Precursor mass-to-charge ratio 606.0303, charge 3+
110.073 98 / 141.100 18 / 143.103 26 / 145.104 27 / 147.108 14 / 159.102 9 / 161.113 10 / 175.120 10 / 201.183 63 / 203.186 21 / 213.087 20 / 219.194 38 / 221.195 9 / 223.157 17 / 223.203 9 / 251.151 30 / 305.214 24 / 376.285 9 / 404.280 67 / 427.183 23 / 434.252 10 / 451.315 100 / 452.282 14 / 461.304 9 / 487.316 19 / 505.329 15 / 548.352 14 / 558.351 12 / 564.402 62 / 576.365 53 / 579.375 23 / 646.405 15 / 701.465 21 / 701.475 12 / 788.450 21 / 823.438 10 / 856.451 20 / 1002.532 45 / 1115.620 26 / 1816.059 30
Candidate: (itraq8)-VTAPDVDLHLK(itraq8)
Est. probability: 99%
Next best: none close
Monoisotopic mass: 1815.0716 Da; Error: -1.4 ppm; Matched intensity: 62%; Backbone bonds with an ion: 8 of 10; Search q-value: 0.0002; Protein: Neuroblast differentiation-associated protein AHNAK (AHNAK, Q09666); Taxon: Homo sapiens; Residues whose order the peaks leave open: P4-D5, V6-D7
Peak identities:
110.073 98 <H immonium> / 141.100 18 <unknown> / 143.103 26 <unknown> / 145.104 27 <unknown> / 147.108 14 <unknown> / 159.102 9 <unknown> / 161.113 10 <unknown> / 175.120 10 <unknown> / 201.183 63 <unknown> / 203.186 21 <unknown> / 213.087 20 <internal-PD> / 219.194 38 <unknown> / 221.195 9 <unknown> / 223.157 17 <internal-LH-CO> / 223.203 9 <unknown> / 251.151 30 <internal-LH> / 305.214 24 <whole tag> / 376.285 9 <a1> / 404.280 67 <b1> / 427.183 23 <internal-PDVD> / 434.252 10 <unknown> / 451.315 100 <y1> / 452.282 14 <unknown> / 461.304 9 <unknown> / 487.316 19 <b2-H2O> / 505.329 15 <b2> / 548.352 14 <unknown> / 558.351 12 <b3-H2O> / 564.402 62 <y2> / 576.365 53 <b3> / 579.375 23 <unknown> / 646.405 15 <unknown> / 701.465 21 <y3> / 701.475 12 <unknown> / 788.450 21 <b5> / 823.438 10 <unknown> / 856.451 20 <unknown> / 1002.532 45 <b7> / 1115.620 26 <b8> / 1816.059 30 <unknown>

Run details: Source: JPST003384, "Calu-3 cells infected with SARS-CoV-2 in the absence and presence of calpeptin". Species of origin: Homo sapiens. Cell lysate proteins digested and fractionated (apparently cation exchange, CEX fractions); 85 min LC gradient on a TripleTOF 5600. Sample conditions: strain: Calu-3; material: cells. Proteins were proteolysed with trypsin. Source instrument: TripleTOF 5600.